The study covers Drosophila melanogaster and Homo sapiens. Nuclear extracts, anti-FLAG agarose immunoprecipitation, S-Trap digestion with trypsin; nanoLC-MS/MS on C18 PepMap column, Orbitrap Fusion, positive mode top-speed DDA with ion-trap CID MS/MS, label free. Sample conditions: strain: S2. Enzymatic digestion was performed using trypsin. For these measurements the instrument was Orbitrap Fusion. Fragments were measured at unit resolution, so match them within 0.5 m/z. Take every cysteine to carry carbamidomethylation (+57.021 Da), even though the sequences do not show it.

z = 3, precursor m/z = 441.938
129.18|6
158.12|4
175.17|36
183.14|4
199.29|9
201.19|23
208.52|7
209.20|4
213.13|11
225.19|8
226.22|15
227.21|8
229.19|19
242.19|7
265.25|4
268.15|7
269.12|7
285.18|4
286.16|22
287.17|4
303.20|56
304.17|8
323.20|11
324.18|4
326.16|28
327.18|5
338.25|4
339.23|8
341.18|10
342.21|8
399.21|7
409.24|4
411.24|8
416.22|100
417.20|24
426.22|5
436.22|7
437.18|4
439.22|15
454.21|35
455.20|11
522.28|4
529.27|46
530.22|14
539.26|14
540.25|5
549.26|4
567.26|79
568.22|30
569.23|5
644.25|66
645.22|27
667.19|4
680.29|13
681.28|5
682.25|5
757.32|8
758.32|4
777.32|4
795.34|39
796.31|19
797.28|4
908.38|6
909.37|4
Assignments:
* 175.17 = y1 +R
* 303.20 = y2 +Q
* 416.22 = y3 +I
* 529.27 = y4 +I
* 644.25 = y5 +D
* 757.32 = y6 +L
* 226.22 = b2 +KP
* 341.18 = b3 +D
* 454.21 = b4 +L
* 567.26 = b5 +L
* 680.29 = b6 +L
* 795.34 = b7 +D
* 908.38 = b8 +I
* 158.12 = y1-NH3
* 285.18 = y2-H2O
* 286.16 = y2-NH3
* 399.21 = y3-NH3
* 417.20 = y3 M+1
* 455.20 = b4 M+1
* 530.22 = y4 M+1
* 568.22 = b5 M+1
* 645.22 = y5 M+1
* 681.28 = b6 M+1
* 758.32 = y6 M+1
* 796.31 = b7 M+1
* 909.37 = b8 M+1
Proposed peptide: KPDLLLDIIQR [99%]
Modified residues: none; Molecular formula: C60H106N16O17; Calculated mass: 1322.7922 Da; Matched intensity: 70%; Backbone bonds with an ion: 9 of 10; Taxon: Drosophila melanogaster; Observed mass: 1322.792 Da; Order not shown by the fragments: K1-P2